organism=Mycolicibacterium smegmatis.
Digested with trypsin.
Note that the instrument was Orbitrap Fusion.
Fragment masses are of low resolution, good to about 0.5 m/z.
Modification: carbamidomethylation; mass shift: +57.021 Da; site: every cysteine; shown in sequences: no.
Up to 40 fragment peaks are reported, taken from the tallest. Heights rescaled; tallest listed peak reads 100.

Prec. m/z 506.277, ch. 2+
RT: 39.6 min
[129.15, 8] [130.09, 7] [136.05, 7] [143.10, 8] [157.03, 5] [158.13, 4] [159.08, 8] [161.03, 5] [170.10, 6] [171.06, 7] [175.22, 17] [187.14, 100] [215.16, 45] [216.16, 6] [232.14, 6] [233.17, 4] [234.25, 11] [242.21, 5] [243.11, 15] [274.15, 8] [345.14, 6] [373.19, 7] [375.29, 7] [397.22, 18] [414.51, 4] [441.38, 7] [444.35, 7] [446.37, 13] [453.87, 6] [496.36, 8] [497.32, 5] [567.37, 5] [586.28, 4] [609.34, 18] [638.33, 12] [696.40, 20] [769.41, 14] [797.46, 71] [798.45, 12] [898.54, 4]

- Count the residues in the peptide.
  It contains 9 residues.

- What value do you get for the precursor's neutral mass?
  1010.539 Da; that is (m/z − 1.00728) times 2.

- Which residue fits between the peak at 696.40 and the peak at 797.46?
  The distance between the peaks is 101.06, which fits the residue mass of threonine (T), 101.05.

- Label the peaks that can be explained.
  y1 +R: 175.22
y3 +SL: 375.29
y4 +A: 446.37
y5 +Y: 609.34
y6 +S: 696.40
y7 +T: 797.46
b2 +TL: 215.16
a2: 187.14
immonium Y: 136.05
y7 M+1: 798.45

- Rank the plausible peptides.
  TLTSYASLR, probability 0.99

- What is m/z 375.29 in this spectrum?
  m/z 375.29 is y3: the last 3 residues (SLR), charge 1+.